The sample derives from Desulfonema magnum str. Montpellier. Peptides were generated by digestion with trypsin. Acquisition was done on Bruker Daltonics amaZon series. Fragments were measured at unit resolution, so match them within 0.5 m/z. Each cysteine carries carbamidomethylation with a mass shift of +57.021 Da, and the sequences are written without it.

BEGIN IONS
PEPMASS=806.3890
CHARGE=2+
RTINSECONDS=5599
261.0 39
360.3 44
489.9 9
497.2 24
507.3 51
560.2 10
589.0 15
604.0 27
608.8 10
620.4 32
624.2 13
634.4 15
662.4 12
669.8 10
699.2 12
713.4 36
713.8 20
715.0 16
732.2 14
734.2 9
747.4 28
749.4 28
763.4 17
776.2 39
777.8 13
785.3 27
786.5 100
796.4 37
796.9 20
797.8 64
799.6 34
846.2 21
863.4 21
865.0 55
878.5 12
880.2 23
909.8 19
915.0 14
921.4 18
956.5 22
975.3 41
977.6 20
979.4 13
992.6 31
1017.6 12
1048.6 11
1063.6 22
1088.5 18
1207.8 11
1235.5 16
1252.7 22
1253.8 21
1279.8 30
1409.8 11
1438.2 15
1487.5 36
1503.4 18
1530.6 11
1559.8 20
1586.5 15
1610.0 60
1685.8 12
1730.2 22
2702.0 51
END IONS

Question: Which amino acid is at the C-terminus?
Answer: The residue is lysine (K).

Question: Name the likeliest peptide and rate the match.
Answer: ANFSEANEELFVNK - almost certain

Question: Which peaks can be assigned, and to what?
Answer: 261.0 is y_2 | 360.3 is y_3 | 497.2 is y_8(2+) | 507.3 is y_4 | 620.4 is b_6 or y_5 | 713.8 is y_12(2+) | 734.2 is b_7 | 749.4 is y_6 | 797.8 is parent-18(2+) | 863.4 is b_8 | 878.5 is y_7 | 992.6 is y_8 | 1063.6 is y_9 | 1088.5 is b_10-17 | 1235.5 is b_11-17 | 1252.7 is b_11 | 1253.8 is b_11 13C | 1279.8 is y_11 | 1409.8 is y_12-17

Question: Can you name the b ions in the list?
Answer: b7, b8 and b11.

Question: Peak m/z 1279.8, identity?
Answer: Ion: y_11. m/z: 1279.8. Corresponds to the last 11 residues (SEANEELFVNK), charge 1+.

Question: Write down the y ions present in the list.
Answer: y2, y3, y4, y6, y7, y8, y9, y11 and y12.